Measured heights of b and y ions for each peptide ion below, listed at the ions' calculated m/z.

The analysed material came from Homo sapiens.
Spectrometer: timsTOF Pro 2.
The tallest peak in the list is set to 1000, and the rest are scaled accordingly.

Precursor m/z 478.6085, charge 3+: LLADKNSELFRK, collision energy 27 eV
> '303.2139': 286 (y2)
> '450.2823': 301 (y3)
> '511.2931': 330 (y8²⁺)
> '563.3664': 39 (y4)
> '566.3058': 455 (b10²⁺)
> '568.8066': 428 (y9²⁺)
> '604.3251': 1000 (y10²⁺)
> '644.3564': 327 (b11²⁺)
> '655.3774': 330 (b6)
> '660.8671': 226 (y11²⁺)
> '692.4090': 265 (y5)
> '779.4410': 357 (y6)
> '893.4839': 292 (y7)
> '1021.5789': 217 (y8)

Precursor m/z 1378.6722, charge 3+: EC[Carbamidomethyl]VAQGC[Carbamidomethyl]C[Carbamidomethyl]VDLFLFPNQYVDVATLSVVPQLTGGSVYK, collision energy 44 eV
> '310.1761': 383 (y2)
> '610.3195': 349 (y6)
> '711.3672': 187 (y7)
> '824.4512': 172 (y8)
> '1048.5674': 517 (y20²⁺)
> '1049.5626': 1000 (y10)
> '1112.5967': 531 (y21²⁺)
> '1148.6310': 340 (y11)
> '1179.4227': 287 (b10)
> '1218.1445': 957 (y23²⁺)
> '1247.6995': 507 (y12)
> '1291.6787': 292 (y24²⁺)
> '1292.5068': 239 (b11)
> '1334.7314': 220 (y13)
> '1421.7549': 426 (y26²⁺)
> '1439.5752': 292 (b12)
> '1447.8156': 268 (y14)
> '1535.8104': 268 (y28²⁺)
> '1548.8632': 153 (y15)
> '1552.6593': 244 (b13)
> '1699.7277': 100 (b14)

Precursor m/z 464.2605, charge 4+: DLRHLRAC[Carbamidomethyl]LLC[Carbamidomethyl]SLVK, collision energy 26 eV
> '246.1812': 626 (y2)
> '303.6676': 167 (y5²⁺)
> '359.2653': 444 (y3)
> '396.2354': 359 (b6²⁺)
> '431.7539': 389 (b7²⁺)
> '446.2973': 315 (y4)
> '511.7693': 755 (b8²⁺)
> '568.3113': 563 (b9²⁺)
> '606.3279': 444 (y5)
> '610.3361': 382 (y10²⁺)
> '624.8533': 1000 (b10²⁺)
> '704.8687': 378 (b11²⁺)
> '719.4120': 430 (y6)
> '804.9267': 126 (b13²⁺)
> '832.4961': 226 (y7)
> '1135.6154': 207 (b9)

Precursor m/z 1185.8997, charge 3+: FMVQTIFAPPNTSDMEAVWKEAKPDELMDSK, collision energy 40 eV
> '720.3749': 640 (b6)
> '938.4615': 647 (y16²⁺)
> '938.4805': 647 (b8)
> '1003.9818': 468 (y17²⁺)
> '1105.0112': 86 (y19²⁺)
> '1309.6093': 583 (y23²⁺)
> '1345.1278': 1000 (y24²⁺)
> '1418.6620': 511 (y25²⁺)
> '1475.2041': 741 (y26²⁺)

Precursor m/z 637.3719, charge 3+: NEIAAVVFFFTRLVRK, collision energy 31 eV
> '244.0928': 1000 (b2)
> '357.1768': 542 (b3)
> '428.2140': 598 (b4)
> '499.2511': 514 (b5)
> '533.8297': 218 (y8²⁺)
> '607.3638': 492 (y9²⁺)
> '656.8981': 665 (y10²⁺)
> '706.4323': 704 (y11²⁺)
> '741.9508': 687 (y12²⁺)
> '777.4694': 497 (y13²⁺)
> '834.0114': 592 (y14²⁺)
> '898.5327': 598 (y15²⁺)
> '1138.5931': 430 (b10)

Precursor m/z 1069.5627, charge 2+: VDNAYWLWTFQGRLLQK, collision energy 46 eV
> '329.1456': 404 (b3)
> '388.2554': 485 (y3)
> '400.1827': 772 (b4)
> '501.3395': 1000 (y4)
> '563.2460': 882 (b5)
> '657.4406': 551 (y5)
> '714.4621': 743 (y6)
> '749.3253': 853 (b6)
> '842.5207': 632 (y7)
> '862.4094': 824 (b7)
> '989.5891': 66 (y8)
> '1048.4886': 507 (b8)
> '1090.6367': 529 (y9)
> '1149.5364': 331 (b9)
> '1276.7161': 596 (y10)
> '1481.6848': 228 (b12)

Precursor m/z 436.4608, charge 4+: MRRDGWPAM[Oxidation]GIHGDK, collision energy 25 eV
> '280.1421': 674 (b4²⁺)
> '319.1612': 440 (y3)
> '401.6925': 1000 (b6²⁺)
> '450.2189': 737 (b7²⁺)
> '456.2201': 611 (y4)
> '471.2291': 651 (y9²⁺)
> '485.7374': 583 (b8²⁺)
> '559.2769': 360 (b4)
> '569.3042': 708 (y5)
> '587.7659': 714 (b10²⁺)
> '626.3256': 469 (y6)
> '773.3610': 377 (y7)
> '844.3982': 446 (y8)
> '970.4676': 309 (b8)

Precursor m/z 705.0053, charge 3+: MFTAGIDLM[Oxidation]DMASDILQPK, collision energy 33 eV
> '279.1162': 888 (b2)
> '485.3082': 440 (y4)
> '713.4192': 858 (y6)
> '800.4512': 276 (y7)
> '871.4883': 1000 (y8)
> '1002.5289': 418 (y9)
> '1117.5558': 306 (y10)

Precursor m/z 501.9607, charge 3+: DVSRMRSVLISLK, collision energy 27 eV
> '260.1969': 157 (y2)
> '347.2289': 103 (y3)
> '416.7083': 105 (b7²⁺)
> '458.2358': 70 (b4)
> '460.3130': 125 (y4)
> '466.2426': 110 (b8²⁺)
> '522.7845': 406 (b9²⁺)
> '523.8232': 112 (y9²⁺)
> '573.3970': 98 (y5)
> '579.3266': 374 (b10²⁺)
> '589.2762': 58 (b5)
> '601.8737': 159 (y10²⁺)
> '622.8427': 1000 (b11²⁺)
> '645.3897': 104 (y11²⁺)
> '672.4655': 81 (y6)
> '679.3846': 562 (b12²⁺)
> '759.4974': 52 (y7)
> '832.4094': 70 (b7)
> '931.4778': 102 (b8)
> '1044.5619': 129 (b9)
> '1244.6780': 48 (b11)

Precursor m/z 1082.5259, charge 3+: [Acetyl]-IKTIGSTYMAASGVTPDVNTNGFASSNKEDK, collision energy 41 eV
> '706.3260': 232 (y13²⁺)
> '917.9664': 96 (b18²⁺)
> '1025.4899': 162 (y9)
> '1025.5117': 277 (b20²⁺)
> '1082.5112': 922 (y10)
> '1082.5332': 1000 (b21²⁺)
> '1220.0967': 152 (b24²⁺)
> '1481.6904': 116 (y29²⁺)
> '1510.7133': 120 (y14)
> '1550.2324': 194 (b30²⁺)

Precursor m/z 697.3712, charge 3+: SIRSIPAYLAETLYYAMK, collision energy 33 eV
> '327.7003': 1000 (b6²⁺)
> '349.1904': 488 (y3)
> '444.7505': 640 (b8²⁺)
> '501.2926': 558 (b9²⁺)
> '512.2537': 785 (y4)
> '536.8111': 593 (b10²⁺)
> '557.3406': 331 (b5)
> '601.3324': 779 (b11²⁺)
> '651.8563': 273 (b12²⁺)
> '675.3171': 297 (y5)
> '708.3983': 674 (b13²⁺)
> '725.4304': 884 (b7)
> '788.4011': 419 (y6)
> '867.4446': 529 (y15²⁺)
> '888.4938': 552 (b8)
> '889.4488': 302 (y7)
> '1001.5778': 582 (b9)
> '1018.4914': 331 (y8)
> '1072.6150': 390 (b10)
> '1089.5286': 297 (y9)
> '1201.6576': 238 (b11)
> '1202.6125': 384 (y10)
> '1365.6759': 262 (y11)

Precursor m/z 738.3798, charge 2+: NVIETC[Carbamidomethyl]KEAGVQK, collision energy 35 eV
> '327.2027': 793 (b3)
> '431.2613': 802 (y4)
> '456.2453': 1000 (b4)
> '502.2984': 319 (y5)
> '631.3409': 785 (y6)
> '919.4666': 879 (y8)
> '1020.5143': 854 (y9)
> '1149.5569': 405 (y10)
> '1201.5881': 396 (b11)
> '1262.6409': 362 (y11)
> '1329.6467': 284 (b12)

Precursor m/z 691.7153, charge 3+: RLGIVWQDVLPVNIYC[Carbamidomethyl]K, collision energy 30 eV
> '363.2265': 411 (b6²⁺)
> '427.2558': 473 (b7²⁺)
> '440.2980': 270 (b4)
> '447.2311': 398 (y7²⁺)
> '470.2068': 357 (y3)
> '484.7693': 433 (b8²⁺)
> '503.7731': 357 (y8²⁺)
> '534.3035': 1000 (b9²⁺)
> '539.3664': 715 (b5)
> '553.3074': 326 (y9²⁺)
> '583.2908': 373 (y4)
> '590.8455': 241 (b10²⁺)
> '688.9061': 276 (b12²⁺)
> '697.3338': 614 (y5)
> '725.4457': 172 (b6)
> '796.4022': 329 (y6)
> '802.4696': 116 (b14²⁺)
> '853.5043': 91 (b7)
> '893.4550': 636 (y7)
> '968.5312': 831 (b8)
> '1006.5390': 492 (y8)
> '1067.5996': 60 (b9)
> '1105.6074': 260 (y9)
> '1180.6837': 207 (b10)
> '1220.6344': 317 (y10)